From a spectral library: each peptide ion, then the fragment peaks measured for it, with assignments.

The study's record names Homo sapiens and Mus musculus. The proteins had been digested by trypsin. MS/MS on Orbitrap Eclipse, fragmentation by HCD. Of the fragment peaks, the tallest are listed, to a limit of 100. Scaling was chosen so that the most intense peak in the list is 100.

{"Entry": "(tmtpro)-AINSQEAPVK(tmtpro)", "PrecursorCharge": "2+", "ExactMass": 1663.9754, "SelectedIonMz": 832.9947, "peaks": [[136.08, 4], [138.05, 2], [155.08, 2], [157.37, 2], [158.09, 2], [158.31, 2], [162.63, 2], [169.13, 4], [173.13, 2], [175.12, 3], [178.36, 2], [179.17, 5], [181.47, 13], [181.48, 60], [201.12, 2], [212.10, 2], [216.10, 4, "int SQ"], [224.44, 2], [228.13, 4, "int IN"], [230.17, 22], [232.18, 8], [233.17, 2], [233.18, 18], [237.56, 2], [248.19, 2], [281.52, 2], [290.18, 5], [295.19, 2], [304.23, 5], [305.21, 26, "cleaved tag"], [323.22, 3], [329.15, 3, "int QEA"], [336.70, 3], [343.23, 3], [345.14, 3, "int SQE"], [348.26, 36, "a1"], [351.22, 2], [376.25, 92, "b1"], [388.29, 7], [392.12, 2], [415.27, 2], [418.28, 3], [419.26, 3], [424.15, 3], [433.77, 2], [451.30, 2], [451.32, 72, "y1"], [459.18, 3, "int NSQE"], [461.34, 11, "a2"], [486.31, 9], [489.31, 4], [489.34, 39, "b2"], [530.22, 2], [550.39, 7, "y2"], [560.28, 2], [575.38, 6, "a3"], [597.27, 3], [603.38, 32, "b3"], [646.44, 4], [647.40, 3], [647.44, 100, "y3"], [662.42, 9, "a4"], [672.40, 3, "b4-H2O"], [690.41, 16, "b4"], [707.44, 7], [718.48, 30, "y4"], [773.44, 4], [790.47, 8, "a5"], [800.46, 6, "b5-H2O"], [818.47, 28, "b5"], [847.52, 8, "y5"], [903.52, 3], [919.52, 14, "a6"], [930.48, 4, "b6-NH3"], [944.66, 2], [947.51, 66, "b6"], [947.57, 2], [958.55, 3, "y6-NH3"], [962.66, 2], [975.58, 3, "y6"], [990.55, 4, "a7"], [1001.52, 5, "b7-NH3"], [1018.55, 40, "b7"], [1062.61, 8, "y7"], [1115.60, 4, "b8"], [1134.86, 2], [1176.65, 4, "y8"], [1186.66, 2], [1214.67, 4, "b9"], [1271.66, 3], [1486.82, 4], [1503.84, 10], [1504.84, 10], [1508.86, 3], [1509.87, 4]]}
Assignment confidence: almost certain

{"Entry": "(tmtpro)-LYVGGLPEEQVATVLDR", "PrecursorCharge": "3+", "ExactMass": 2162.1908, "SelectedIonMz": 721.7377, "peaks": [[120.08, 5], [136.08, 4, "imm. Y"], [143.12, 2], [158.09, 4, "y1-NH3"], [175.12, 39, "y1"], [181.47, 4], [181.48, 13], [183.11, 3, "int TV-H2O"], [183.15, 2, "int LP-CO"], [185.16, 2], [199.11, 29, "int PE-CO"], [200.14, 3, "int QV-CO"], [201.12, 4, "int TV"], [211.14, 3, "int LP"], [227.10, 41, "int PE"], [228.13, 4, "int QV"], [229.12, 2, "int LD"], [230.17, 3], [233.18, 4], [240.10, 5, "int EQ-H2O"], [241.08, 5, "int EE-H2O"], [254.15, 9, "int VAT-H2O"], [258.11, 5, "int EQ"], [259.09, 3, "int EE"], [272.16, 4, "int VAT"], [273.12, 5, "y2-NH3"], [290.15, 5, "y2"], [305.21, 12, "cleaved tag"], [328.15, 3], [338.14, 2, "int PEE-H2O"], [339.17, 3], [340.72, 4], [356.15, 25, "int PEE"], [365.18, 2], [369.14, 4, "int EEQ-H2O"], [369.23, 4], [373.17, 9], [385.76, 2], [386.20, 8, "y3-NH3"], [386.26, 3], [387.15, 3, "int EEQ"], [390.30, 14, "a1"], [403.23, 10, "y3"], [404.28, 4], [418.30, 55, "b1"], [451.32, 11], [456.21, 2], [466.19, 4], [468.21, 2], [484.20, 21, "int PEEQ"], [502.30, 9, "y4"], [517.37, 2], [553.37, 8, "a2"], [555.28, 3], [572.29, 2], [574.39, 6], [579.30, 2], [580.36, 6], [581.36, 71, "b2"], [583.27, 5, "int PEEQV"], [603.35, 21, "y5"], [636.40, 2], [645.46, 2], [646.47, 2], [651.40, 2], [652.40, 3], [652.44, 6, "a3"], [654.31, 2, "int PEEQVA"], [656.37, 3, "y6-H2O"], [673.46, 13], [674.38, 56, "y6"], [674.46, 16], [680.43, 25, "b3"], [693.42, 6], [698.37, 2], [726.36, 8], [737.35, 2], [737.45, 23, "b4"], [766.48, 6, "a5"], [773.45, 30, "y7"], [793.47, 2], [794.47, 100, "b5"], [845.44, 2], [873.43, 9], [879.56, 25, "a6"], [883.50, 3, "y8-H2O"], [883.59, 3], [884.49, 8, "y8-NH3"], [884.60, 6], [901.51, 22, "y8"], [907.56, 43, "b6"], [972.50, 3], [1012.54, 6, "y9-H2O"], [1030.55, 28, "y9"], [1141.59, 6, "y10-H2O"], [1143.57, 2], [1159.60, 18, "y10"], [1238.64, 2, "y11-H2O"], [1239.63, 2, "y11-NH3"], [1256.65, 39, "y11"]]}
Assignment confidence: almost certain

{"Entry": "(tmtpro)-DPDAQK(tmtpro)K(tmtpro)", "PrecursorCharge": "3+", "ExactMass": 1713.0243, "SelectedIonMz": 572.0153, "peaks": [[120.08, 5], [136.08, 7], [173.06, 10], [173.13, 5], [174.15, 3], [175.12, 8], [179.17, 3], [181.48, 63], [213.09, 5], [230.17, 29], [232.18, 7], [233.18, 13], [244.09, 7], [284.12, 4, "int PDA"], [305.21, 40, "cleaved tag"], [313.11, 6], [322.24, 4], [323.22, 5], [348.26, 7], [388.29, 14], [404.28, 4], [412.18, 6, "int PDAQ"], [418.30, 3], [419.24, 6], [420.24, 100, "b1"], [451.32, 44, "y1"], [541.86, 25, "y4 2+"], [632.32, 31, "b3"], [632.36, 4, "b6 2+"], [632.41, 4, "int AQK(tmtpro)"], [641.36, 3], [647.90, 44, "y6 2+"], [703.36, 7, "b4"], [705.41, 6], [722.48, 4], [723.49, 8], [726.50, 3], [727.50, 4], [728.50, 8], [741.43, 3], [742.94, 4], [776.95, 11], [777.45, 18], [778.95, 11], [779.46, 13], [779.96, 20], [803.42, 3, "a5"], [831.41, 7, "b5"], [834.52, 4], [836.47, 3], [844.48, 8, "int PDAQK(tmtpro)"], [848.44, 4], [862.49, 4], [883.62, 3, "y2"], [887.53, 4], [921.58, 6], [922.58, 9], [925.59, 5], [926.59, 8], [927.60, 10], [972.53, 3], [974.52, 8], [976.53, 3], [980.54, 4], [982.55, 7], [984.56, 7], [986.56, 3], [990.59, 6], [1065.63, 7], [1082.72, 3, "y4"], [1103.59, 4], [1107.59, 3], [1116.64, 3], [1117.64, 4], [1121.67, 3], [1122.66, 6], [1133.66, 18], [1134.66, 25], [1137.67, 15], [1138.67, 23], [1139.68, 26], [1233.62, 3], [1248.69, 3], [1253.69, 3], [1321.73, 3], [1323.71, 3], [1330.75, 3], [1374.73, 4], [1381.75, 4], [1383.75, 3], [1385.78, 3], [1387.77, 4], [1391.75, 19], [1393.75, 29], [1395.76, 11], [1397.78, 9], [1399.78, 17], [1401.78, 15], [1403.79, 21], [1405.79, 14]]}
Assignment confidence: highly likely

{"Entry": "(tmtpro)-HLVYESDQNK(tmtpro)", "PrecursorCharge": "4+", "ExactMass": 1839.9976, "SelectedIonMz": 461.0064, "peaks": [[136.04, 2], [136.08, 31, "imm. Y"], [139.05, 1], [146.06, 2], [147.04, 1], [153.07, 2], [157.06, 2], [167.08, 1], [171.08, 1], [174.05, 2], [175.12, 4], [179.17, 2], [181.06, 5], [181.47, 5], [181.48, 4], [185.16, 2, "int LV-CO"], [194.65, 4], [199.07, 3], [203.07, 2, "int SD"], [207.64, 11], [209.06, 1], [210.12, 1], [213.16, 1, "int LV"], [221.64, 18, "b1 2+"], [226.08, 4], [227.07, 1], [230.17, 5], [230.66, 2], [232.18, 2], [233.18, 4], [235.14, 5, "int VY-CO"], [244.09, 1, "int DQ"], [248.19, 2], [250.08, 1], [251.20, 1], [263.14, 2, "int VY"], [264.18, 6], [265.12, 9, "int YE-CO"], [277.68, 1], [278.18, 36, "b2 2+"], [293.11, 10, "int YE"], [296.09, 2], [304.21, 2], [305.21, 38, "cleaved tag"], [307.19, 2], [308.19, 9], [313.22, 1], [313.72, 19], [314.10, 2], [322.24, 2], [323.23, 1], [327.21, 1], [327.72, 26, "b3 2+"], [330.70, 1], [344.12, 1], [348.26, 2], [362.14, 3, "int YES-H2O"], [362.24, 5], [376.25, 5], [380.15, 3, "int YES"], [388.29, 16], [395.25, 3], [406.26, 4], [409.25, 6, "b4 2+"], [414.28, 15, "a1"], [433.31, 3, "y1-H2O"], [441.27, 5], [442.27, 100, "b1"], [450.32, 2], [451.32, 38, "y1"], [473.77, 4, "b5 2+"], [477.16, 1], [485.32, 1], [495.17, 1, "int YESD"], [501.36, 2], [502.33, 4], [506.29, 3], [508.28, 2, "b6-H2O 2+"], [511.37, 1], [513.31, 2], [527.36, 7, "a2"], [546.32, 1], [548.34, 6, "y2-NH3"], [552.37, 2], [554.36, 2], [555.36, 54, "b2"], [565.36, 12, "y2"], [574.80, 1, "b7 2+"], [576.33, 2], [626.43, 6, "a3"], [641.39, 1], [653.43, 1], [654.43, 33, "b3"], [659.37, 3], [676.39, 2, "y3-NH3"], [759.46, 3], [763.47, 2], [764.47, 2], [765.47, 2], [817.49, 3, "b4"]]}
Assignment confidence: almost certain

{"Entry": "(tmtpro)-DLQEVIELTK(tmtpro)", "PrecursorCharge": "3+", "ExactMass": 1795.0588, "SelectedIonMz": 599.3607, "peaks": [[120.08, 4], [136.08, 2], [147.11, 2], [175.12, 2], [179.17, 1], [181.48, 17], [183.11, 2], [185.16, 3, "int VI-CO"], [197.13, 2, "int LT-H2O"], [201.12, 2, "int EV-CO"], [213.16, 2, "int VI"], [215.14, 8, "int LT"], [225.12, 2, "int IE-H2O"], [229.12, 1, "int EV"], [229.15, 2], [230.17, 6], [232.18, 2], [233.18, 4], [241.08, 8], [243.13, 8, "int IE"], [253.09, 1], [258.11, 2, "int QE"], [267.17, 2], [275.68, 2], [276.69, 2, "y2 2+"], [305.21, 7, "cleaved tag"], [322.19, 1], [323.22, 3], [326.17, 2], [328.71, 2], [331.20, 10], [342.20, 1, "int EVI"], [342.70, 2], [362.24, 1], [379.74, 1], [388.29, 4], [395.72, 15], [400.22, 9], [404.28, 1], [406.26, 1], [418.30, 2], [419.24, 1], [420.24, 22, "b1"], [434.26, 3], [445.25, 3], [450.32, 2], [451.32, 38, "y1"], [505.33, 2, "a2"], [507.26, 5], [508.34, 4], [509.30, 3], [519.35, 1], [532.32, 1], [533.33, 28, "b2"], [534.36, 2, "y2-H2O"], [545.64, 1], [547.34, 4], [550.35, 9], [551.36, 2], [552.37, 41, "y2"], [553.33, 2], [562.35, 2], [583.27, 1], [618.38, 2], [633.39, 3, "a3"], [647.44, 3, "y3-H2O"], [660.38, 2], [661.38, 40, "b3"], [665.45, 16, "y3"], [725.38, 2], [732.46, 1], [746.44, 2], [762.43, 10, "a4"], [773.40, 2, "b4-NH3"], [776.48, 4, "y4-H2O"], [789.42, 5], [790.43, 100, "b4"], [794.49, 11, "y4"], [824.45, 5], [825.45, 10], [861.50, 7, "a5"], [871.48, 1, "b5-H2O"], [872.46, 1, "b5-NH3"], [888.49, 2], [889.49, 39, "b5"], [889.56, 1], [907.58, 4, "y5"], [937.53, 1], [938.53, 2], [986.49, 2], [1002.58, 6, "b6"], [1131.62, 5, "b7"]]}
Assignment confidence: almost certain